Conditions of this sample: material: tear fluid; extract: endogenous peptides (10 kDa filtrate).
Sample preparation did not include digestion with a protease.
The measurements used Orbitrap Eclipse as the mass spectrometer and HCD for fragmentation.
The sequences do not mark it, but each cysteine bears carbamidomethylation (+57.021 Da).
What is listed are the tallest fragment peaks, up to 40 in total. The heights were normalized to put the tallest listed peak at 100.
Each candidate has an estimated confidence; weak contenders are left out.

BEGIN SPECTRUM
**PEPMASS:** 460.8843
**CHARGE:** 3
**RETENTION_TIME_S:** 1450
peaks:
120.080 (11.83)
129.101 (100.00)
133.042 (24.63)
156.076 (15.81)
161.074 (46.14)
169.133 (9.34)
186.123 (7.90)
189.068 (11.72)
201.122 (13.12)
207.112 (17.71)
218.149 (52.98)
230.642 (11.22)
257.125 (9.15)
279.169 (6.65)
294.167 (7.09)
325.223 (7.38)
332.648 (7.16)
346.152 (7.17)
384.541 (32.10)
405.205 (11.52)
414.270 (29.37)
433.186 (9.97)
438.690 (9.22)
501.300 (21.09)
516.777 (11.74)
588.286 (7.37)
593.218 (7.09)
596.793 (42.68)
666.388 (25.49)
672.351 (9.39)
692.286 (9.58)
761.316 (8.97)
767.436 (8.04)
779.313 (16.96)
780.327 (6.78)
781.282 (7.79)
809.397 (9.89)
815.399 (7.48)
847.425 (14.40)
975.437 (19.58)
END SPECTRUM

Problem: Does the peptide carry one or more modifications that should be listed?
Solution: The answer is no.

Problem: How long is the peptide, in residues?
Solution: The peptide has 13 residues.

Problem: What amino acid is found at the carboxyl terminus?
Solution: The residue is alanine (A).

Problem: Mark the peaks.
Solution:
m/z 133.042: imm C(cam)
m/z 161.074: a2
m/z 189.068: b2
m/z 201.122: y2-NH3
m/z 218.149: y2
m/z 325.223: int PVK
m/z 346.152: int CGK
m/z 414.270: y4
m/z 433.186: int CGKS
m/z 501.300: y5
m/z 516.777: y10^2
m/z 588.286: y11-NH3^2
m/z 596.793: y11^2
m/z 781.282: b7
m/z 847.425: y8

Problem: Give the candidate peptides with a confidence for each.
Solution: GMCGKSCVSPVKA (99%)

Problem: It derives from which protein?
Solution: Antileukoproteinase (SLPI, P03973), residues 120 to 132.